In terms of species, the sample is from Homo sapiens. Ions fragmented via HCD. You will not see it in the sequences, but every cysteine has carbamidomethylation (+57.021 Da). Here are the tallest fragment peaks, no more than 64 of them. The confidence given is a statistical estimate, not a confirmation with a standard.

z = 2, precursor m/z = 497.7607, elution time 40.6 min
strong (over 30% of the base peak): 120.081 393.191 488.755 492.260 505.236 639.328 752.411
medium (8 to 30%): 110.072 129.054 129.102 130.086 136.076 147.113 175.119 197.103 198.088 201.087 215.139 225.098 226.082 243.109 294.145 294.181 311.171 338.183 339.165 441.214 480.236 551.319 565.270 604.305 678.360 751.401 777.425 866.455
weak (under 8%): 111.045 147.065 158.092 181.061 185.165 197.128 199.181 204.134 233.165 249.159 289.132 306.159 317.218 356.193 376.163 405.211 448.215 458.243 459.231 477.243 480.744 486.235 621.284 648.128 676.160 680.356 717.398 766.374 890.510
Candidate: QNIFVSMR (99%)
Chemical formula: C43H71N13O12S
Monoisotopic mass: 993.5066 Da
Cleavages seen: 7 of 7
From protein: Guanine nucleotide-binding protein subunit alpha-15 (GNA15, P30679)
Residues: 84-91
Protein's organism: Homo sapiens
Residues the ladder does not order: none
Fragment matches: {"120.081": "immonium F", "158.092": "y1-NH3+", "175.119": "y1+", "225.098": "b2-H2O+", "226.082": "b2-NH3+", "243.109": "b2+", "289.132": "y2-NH3+", "306.159": "y2+", "338.183": "b3-H2O+", "339.165": "b3-NH3+", "356.193": "b3+", "376.163": "y3-NH3+", "393.191": "y3+", "486.235": "b4-NH3+", "488.755": "p-H2O++", "492.260": "y4+", "639.328": "y5+", "752.411": "y6+", "866.455": "y7+"}